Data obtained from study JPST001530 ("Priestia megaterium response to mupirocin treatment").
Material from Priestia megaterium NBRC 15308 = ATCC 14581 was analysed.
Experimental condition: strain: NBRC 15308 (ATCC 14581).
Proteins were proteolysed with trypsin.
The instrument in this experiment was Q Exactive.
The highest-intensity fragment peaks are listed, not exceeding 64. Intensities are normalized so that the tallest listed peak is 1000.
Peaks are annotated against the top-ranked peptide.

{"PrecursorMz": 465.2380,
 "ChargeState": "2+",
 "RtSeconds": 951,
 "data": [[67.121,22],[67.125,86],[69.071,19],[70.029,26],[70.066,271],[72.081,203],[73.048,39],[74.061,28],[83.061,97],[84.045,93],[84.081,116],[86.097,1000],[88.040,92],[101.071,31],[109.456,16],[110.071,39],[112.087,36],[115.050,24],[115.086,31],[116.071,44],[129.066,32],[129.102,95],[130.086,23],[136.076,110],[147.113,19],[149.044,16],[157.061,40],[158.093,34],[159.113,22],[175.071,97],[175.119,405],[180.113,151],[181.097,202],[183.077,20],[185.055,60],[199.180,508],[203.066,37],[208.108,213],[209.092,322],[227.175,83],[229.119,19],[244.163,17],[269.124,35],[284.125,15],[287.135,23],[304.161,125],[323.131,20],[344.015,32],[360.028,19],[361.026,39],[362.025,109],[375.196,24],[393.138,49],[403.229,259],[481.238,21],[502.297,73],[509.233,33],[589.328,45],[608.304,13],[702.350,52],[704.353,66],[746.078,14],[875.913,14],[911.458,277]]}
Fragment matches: 70.066 is Imm-P, 72.081 is Imm-V, 84.045 is Imm-E-H2O, 88.040 is Imm-D, 101.071 is a1, 112.087 is Imm-R-NH3, 158.093 is y1-NH3, 175.119 is y1, 208.108 is b2-H2O, 209.092 is b2-NH3, 287.135 is y2-NH3, 304.161 is y2, 323.131 is b3-H2O, 403.229 is y3, 502.297 is y4, 509.233 is b5-H2O, 589.328 is y5, 608.304 is b6-H2O, 704.353 is y6
Peptide: QPDSVVER
Conf.: 0.99
Not ruled out: -
PTMs: none | Calculated monoisotopic mass: 928.4614 Da | Bond coverage: 6 of 7 | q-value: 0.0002 | Organism: Priestia megaterium